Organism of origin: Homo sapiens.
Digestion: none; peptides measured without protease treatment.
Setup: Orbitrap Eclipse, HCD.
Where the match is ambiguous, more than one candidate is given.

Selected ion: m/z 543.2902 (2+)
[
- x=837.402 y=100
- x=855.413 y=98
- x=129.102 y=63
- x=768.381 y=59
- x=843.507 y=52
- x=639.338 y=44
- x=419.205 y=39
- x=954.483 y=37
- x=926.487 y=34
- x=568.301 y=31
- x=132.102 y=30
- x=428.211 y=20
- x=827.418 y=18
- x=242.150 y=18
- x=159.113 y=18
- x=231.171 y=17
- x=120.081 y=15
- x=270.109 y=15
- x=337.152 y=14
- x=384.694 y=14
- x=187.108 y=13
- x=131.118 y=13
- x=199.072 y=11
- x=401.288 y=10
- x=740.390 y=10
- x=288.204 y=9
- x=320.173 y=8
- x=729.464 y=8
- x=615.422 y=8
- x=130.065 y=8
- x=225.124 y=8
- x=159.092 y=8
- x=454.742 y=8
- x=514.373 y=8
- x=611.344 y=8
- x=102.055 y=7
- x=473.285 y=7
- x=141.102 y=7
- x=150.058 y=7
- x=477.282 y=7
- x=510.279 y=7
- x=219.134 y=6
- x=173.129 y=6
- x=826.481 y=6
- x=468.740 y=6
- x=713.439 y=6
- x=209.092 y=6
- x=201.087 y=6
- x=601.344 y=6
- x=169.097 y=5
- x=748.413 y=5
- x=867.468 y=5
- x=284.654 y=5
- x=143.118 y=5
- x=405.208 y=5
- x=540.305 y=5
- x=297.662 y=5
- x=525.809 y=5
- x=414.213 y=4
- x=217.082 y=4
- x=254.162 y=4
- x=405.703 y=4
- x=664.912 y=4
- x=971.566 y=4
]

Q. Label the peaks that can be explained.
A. 132.102 = y1 +L; 231.171 = y2 +V; 254.162 = b2 +RP; 568.301 = b5 +AGW; 284.654 = b5 2+; 639.338 = b6 +A; 320.173 = b6 2+; 768.381 = b7 +E; 384.694 = b7 2+; 855.413 = b8 +S; 428.211 = b8 2+; 954.483 = b9 +V; 837.402 = b8-H2O; 419.205 = b8-H2O 2+; 468.740 = b9-H2O 2+; 540.305 = a5; 611.344 = a6; 740.390 = a7; 827.418 = a8; 926.487 = a9; 141.102 = internal PA-CO; 159.113 = internal SV-CO; 169.097 = internal PA; 187.108 = internal SV; 199.072 = internal ES-H2O; 201.087 = internal AE; 217.082 = internal ES; 102.055 = immonium E; 159.092 = immonium W

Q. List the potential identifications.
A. RPAGWAESVL
How sure: high
Runners-up: n/a

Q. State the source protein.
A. Protein angel homolog 1 (ANGEL1, Q9UNK9), residues 541 to 550.

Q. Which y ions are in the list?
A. y1 and y2.

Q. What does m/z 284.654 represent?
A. m/z 284.654, ion b5 2+, the first 5 residues (RPAGW), charge 2+.